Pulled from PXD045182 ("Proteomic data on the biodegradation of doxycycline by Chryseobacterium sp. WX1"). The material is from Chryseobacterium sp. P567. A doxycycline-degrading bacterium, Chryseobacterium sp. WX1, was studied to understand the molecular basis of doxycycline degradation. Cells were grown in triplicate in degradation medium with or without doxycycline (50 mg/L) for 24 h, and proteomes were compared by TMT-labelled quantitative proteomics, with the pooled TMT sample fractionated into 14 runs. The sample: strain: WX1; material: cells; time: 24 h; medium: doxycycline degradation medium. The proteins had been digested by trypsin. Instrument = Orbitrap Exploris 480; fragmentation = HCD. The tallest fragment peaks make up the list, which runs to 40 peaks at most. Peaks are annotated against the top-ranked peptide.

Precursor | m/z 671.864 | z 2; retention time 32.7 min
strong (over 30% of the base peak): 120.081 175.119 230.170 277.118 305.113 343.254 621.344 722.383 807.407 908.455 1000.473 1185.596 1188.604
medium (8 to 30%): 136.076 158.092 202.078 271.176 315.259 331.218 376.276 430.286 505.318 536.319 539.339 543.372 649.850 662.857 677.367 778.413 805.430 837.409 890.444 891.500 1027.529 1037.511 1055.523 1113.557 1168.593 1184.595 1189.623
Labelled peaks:
- cleaved tag, 230.170
- y_6, 722.383
- y_1, 175.119
- b_3, 621.344
- immonium F, 120.081
- y_8, 1000.473
- b_6, 908.455
- b_5, 807.407
- b_1, 343.254
- a_1, 315.259
- b_7, 1055.523
- y_4, 536.319
- b_6-H2O, 890.444
- y_2-NH3, 271.176
- immonium Y, 136.076
- y_7, 837.409
- precursor-H2O++, 662.857
- y_1-NH3, 158.092
- a_7, 1027.529
- b_7-H2O, 1037.511
Assignment: (+229.16)-IYDGETFLR
Conf.: very high, 99%
PTMs: a TMT 6/10/11-plex tag on the N-terminus; Molecular formula: C59[13C]4H96N13[15N]O18; Calculated monoisotopic mass: 1341.7132 Da; Share of listed intensity explained: 60%; Cleavages seen: 7 of 8; Observed mass: 1341.713 Da; Stretches of unproven order: G4-E5